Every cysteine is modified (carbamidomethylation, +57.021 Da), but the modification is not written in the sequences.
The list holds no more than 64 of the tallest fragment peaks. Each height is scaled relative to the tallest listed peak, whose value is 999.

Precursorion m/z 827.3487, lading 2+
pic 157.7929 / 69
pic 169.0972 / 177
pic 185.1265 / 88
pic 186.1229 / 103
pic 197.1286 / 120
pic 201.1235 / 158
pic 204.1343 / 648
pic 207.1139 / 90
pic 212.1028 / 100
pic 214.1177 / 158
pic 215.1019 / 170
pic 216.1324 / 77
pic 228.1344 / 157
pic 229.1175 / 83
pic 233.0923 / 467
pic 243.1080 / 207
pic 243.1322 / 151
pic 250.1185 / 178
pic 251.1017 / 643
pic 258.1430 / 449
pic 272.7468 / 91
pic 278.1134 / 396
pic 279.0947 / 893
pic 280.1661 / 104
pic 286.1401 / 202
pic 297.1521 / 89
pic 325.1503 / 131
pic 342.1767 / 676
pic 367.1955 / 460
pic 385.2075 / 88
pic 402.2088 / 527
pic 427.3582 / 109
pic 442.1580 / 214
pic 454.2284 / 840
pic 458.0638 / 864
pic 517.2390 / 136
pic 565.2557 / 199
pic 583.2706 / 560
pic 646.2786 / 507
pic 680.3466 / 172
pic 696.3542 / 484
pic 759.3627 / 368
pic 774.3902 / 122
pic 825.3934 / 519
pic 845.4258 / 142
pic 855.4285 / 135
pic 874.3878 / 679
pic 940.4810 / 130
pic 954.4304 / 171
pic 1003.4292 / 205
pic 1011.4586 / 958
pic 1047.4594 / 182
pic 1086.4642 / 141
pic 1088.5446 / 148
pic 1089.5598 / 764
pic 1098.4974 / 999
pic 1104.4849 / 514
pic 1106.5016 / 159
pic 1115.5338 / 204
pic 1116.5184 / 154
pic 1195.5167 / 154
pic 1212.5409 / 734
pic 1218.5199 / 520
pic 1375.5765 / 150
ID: YDYNSGEELESYKG
Assignment confidence: 99%
Chemical formula: C72H100N16O29
Precursor error: -0.8 ppm
Bonds covered: 11 of 13
Protein: Serine-threonine kinase receptor-associated protein (STRAP, Q9Y3F4)
Protein positions: 250-263
Observed mass: 1652.683 Da
Order not shown by the fragments: Y1-D2, K13-G14
Peak annotations:
y10 1098.4974
y9 1011.4586
b2 279.0947
y4 454.2284
y11 1212.5409
y2 204.1343
a2 251.1017
y5 583.2706
y7 825.3934
y6 696.3542
y3 367.1955
internal-YN 278.1134
b3 442.1580
y5-H2O 565.2557
internal-YN-CO 250.1185
y8 954.4304
y11-NH3 1195.5167
internal-EL 243.1322
y12 1375.5765
y2-H2O 186.1229

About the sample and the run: Biological source: Homo sapiens. Sample conditions: strain: U2OS; material: whole cell lysate; method: SILAC (light vs heavy arginine), Q Exactive Top10 DDA. Fragmented using HCD.